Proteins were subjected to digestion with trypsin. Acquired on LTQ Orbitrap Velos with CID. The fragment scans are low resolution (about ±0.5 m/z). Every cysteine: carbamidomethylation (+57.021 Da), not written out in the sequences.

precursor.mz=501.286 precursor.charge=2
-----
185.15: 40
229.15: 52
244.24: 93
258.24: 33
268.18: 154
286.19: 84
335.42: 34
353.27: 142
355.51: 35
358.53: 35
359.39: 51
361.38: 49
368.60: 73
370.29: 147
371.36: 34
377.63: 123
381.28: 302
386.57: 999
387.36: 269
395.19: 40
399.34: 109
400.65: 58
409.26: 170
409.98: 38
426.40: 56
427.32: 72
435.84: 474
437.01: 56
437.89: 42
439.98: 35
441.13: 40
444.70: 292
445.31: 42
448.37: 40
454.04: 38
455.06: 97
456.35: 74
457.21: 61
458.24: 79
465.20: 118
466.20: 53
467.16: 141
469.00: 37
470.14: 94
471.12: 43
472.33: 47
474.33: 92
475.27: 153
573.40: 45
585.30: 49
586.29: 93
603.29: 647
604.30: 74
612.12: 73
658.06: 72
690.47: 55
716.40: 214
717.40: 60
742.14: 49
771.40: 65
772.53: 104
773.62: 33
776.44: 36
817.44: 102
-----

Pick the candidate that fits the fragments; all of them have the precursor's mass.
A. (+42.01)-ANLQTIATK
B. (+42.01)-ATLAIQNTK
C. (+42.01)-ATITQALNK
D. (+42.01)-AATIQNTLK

(+42.01)-AATIQNTLK, listed as D. Matched ions (b and y): 3 for A, 3 for B, 3 for C and 12 for D.

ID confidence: high
Fragment assignments: 185.15 -> b2 | 268.18 -> b3-H2O | 286.19 -> b3 | 381.28 -> b4-H2O | 399.34 -> b4 | 409.26 -> y7++ | 435.84 -> y8-H2O++ | 444.70 -> y8++ | 458.24 -> y4-NH3 | 475.27 -> y4 | 585.30 -> y5-H2O | 586.29 -> y5-NH3 | 603.29 -> y5 | 604.30 -> y5 13C | 716.40 -> y6 | 717.40 -> y6 13C | 817.44 -> y7